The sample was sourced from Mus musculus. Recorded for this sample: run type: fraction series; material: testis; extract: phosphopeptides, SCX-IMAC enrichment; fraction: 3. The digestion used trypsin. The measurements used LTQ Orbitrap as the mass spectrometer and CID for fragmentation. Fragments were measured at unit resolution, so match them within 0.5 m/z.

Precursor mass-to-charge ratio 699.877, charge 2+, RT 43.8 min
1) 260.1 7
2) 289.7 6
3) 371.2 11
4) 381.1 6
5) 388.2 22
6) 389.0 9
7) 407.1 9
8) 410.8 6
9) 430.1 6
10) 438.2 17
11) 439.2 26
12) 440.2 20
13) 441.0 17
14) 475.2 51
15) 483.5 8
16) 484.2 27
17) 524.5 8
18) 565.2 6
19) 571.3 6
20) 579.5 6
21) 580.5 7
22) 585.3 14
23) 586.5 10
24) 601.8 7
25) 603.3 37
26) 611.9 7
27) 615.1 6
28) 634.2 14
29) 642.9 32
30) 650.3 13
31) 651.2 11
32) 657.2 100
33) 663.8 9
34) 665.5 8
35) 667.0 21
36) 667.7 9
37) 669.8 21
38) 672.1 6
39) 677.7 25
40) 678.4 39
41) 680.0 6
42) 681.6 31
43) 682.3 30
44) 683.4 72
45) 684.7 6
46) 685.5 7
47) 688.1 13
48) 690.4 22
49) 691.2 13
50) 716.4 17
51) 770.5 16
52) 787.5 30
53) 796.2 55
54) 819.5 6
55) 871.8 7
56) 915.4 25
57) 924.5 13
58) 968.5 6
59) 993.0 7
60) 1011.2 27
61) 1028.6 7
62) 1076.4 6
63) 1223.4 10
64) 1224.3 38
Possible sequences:
* [+43.0058]-AQQIQALQSNVR: 90%
Elemental formula: C57H99N21O20 | Monoisotopic mass: 1397.7375 Da | Matched intensity: 36% | Cleavages seen: 8 of 11 | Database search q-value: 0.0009 | Protein: Fibrinogen alpha chain (Fga, E9PV24) | Protein positions: 150-161
Annotated peaks:
388.2 y_3
475.2 y_4
603.3 y_5
716.4 y_6
787.5 y_7
915.4 y_8
1028.6 y_9
642.9 y_11^2
371.2 b_3
484.2 b_4
683.4 b_6
796.2 b_7
924.5 b_8
585.3 y_5-H2O